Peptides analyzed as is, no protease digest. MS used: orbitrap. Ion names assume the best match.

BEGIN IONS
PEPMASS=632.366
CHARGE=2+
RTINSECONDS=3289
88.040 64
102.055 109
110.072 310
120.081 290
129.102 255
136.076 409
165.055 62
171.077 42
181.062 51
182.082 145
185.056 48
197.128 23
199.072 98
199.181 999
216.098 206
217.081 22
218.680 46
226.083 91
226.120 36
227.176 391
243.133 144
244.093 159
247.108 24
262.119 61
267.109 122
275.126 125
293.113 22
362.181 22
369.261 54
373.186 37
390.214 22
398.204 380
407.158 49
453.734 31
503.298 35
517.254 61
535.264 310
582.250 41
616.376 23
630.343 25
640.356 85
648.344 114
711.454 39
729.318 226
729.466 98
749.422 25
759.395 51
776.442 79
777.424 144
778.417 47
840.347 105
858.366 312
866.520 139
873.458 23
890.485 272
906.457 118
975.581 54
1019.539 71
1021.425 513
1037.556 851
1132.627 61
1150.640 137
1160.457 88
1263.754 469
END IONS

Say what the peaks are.
102.055,immonium E
110.072,immonium H
120.081,immonium F
199.181,a(2)
227.176,b(2)
243.133,y(2)-H2O
262.119,internal FN
267.109,internal HE
275.126,internal HH
390.214,internal FNK
398.204,y(3)
503.298,internal IFNK
517.254,y(4)-H2O
535.264,y(4)
616.376,b(5)
648.344,y(5)
711.454,b(6)-H2O
729.466,b(6)
776.442,y(6)
866.520,b(7)
873.458,y(7)-NH3
890.485,y(7)
1019.539,y(8)-H2O
1037.556,y(8)
1132.627,b(9)
1150.640,y(9)

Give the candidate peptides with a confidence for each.
LIFNKIHHEL
Posterior probability: 0.99
Other candidates: none in contention

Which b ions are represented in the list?
b2, b5, b6, b7 and b9.

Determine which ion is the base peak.
You are looking at a(2) at m/z 199.181, which corresponds to the first 2 residues (LI), charge 1+, minus CO.